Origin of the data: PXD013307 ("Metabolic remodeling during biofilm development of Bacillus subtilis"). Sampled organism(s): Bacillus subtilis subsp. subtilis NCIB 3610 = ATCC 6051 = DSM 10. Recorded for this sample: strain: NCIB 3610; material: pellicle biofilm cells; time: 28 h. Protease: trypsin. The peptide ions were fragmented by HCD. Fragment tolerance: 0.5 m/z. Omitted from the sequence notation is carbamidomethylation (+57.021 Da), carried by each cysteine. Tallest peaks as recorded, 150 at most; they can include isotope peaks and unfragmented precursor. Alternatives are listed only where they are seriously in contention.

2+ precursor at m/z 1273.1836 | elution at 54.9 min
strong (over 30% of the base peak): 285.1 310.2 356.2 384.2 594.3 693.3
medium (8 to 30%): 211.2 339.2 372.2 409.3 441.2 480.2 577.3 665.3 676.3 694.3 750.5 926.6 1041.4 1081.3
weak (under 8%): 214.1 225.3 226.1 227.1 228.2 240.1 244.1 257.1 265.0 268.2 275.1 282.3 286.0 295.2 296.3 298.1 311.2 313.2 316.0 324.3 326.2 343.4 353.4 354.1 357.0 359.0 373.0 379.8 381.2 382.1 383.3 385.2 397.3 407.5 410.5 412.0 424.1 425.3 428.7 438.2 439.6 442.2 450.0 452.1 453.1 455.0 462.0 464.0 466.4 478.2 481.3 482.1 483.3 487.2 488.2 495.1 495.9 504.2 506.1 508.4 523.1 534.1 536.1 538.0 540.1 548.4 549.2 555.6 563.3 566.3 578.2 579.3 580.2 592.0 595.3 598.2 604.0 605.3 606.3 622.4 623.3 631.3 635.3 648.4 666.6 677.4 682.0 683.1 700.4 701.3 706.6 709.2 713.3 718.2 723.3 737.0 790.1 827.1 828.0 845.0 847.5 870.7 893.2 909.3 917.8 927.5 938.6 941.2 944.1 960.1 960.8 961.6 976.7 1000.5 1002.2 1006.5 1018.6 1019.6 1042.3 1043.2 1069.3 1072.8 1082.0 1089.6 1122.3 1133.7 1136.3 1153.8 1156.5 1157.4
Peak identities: y3 = 372.2, y4 = 487.2, y6 = 700.4, y7 = 847.5, y9 = 1089.6, b3 = 285.1, b4 = 384.2, b5 = 481.3, b6 = 594.3, b7 = 693.3, b11 = 1133.7, b6-NH3 = 577.3, b7-NH3 = 676.3, a4 = 356.2, y3 iso1 = 373.0, b4 iso1 = 385.2, b5 iso1 = 482.1, y4 iso1 = 488.2, b6-NH3 iso1 = 578.2, b6 iso1 = 595.3, b7-NH3 iso1 = 677.4, b7 iso1 = 694.3, y6 iso1 = 701.3
ID: VANVPIVPEVDPPEELFNVDPKK, secure, 98%
Formula: C117H185N27O36; Precursor mass error: +2.0 ppm; Share of listed intensity explained: 42%; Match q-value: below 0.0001; Protein match: Putative pyruvate, phosphate dikinase regulatory protein (yqfL, P54470); Species: Bacillus subtilis; Observed mass: 2544.353 Da; Order taken from the database: V1-N3, P8-D11, P12-E14, E15-L16, N18-V19, P21-K23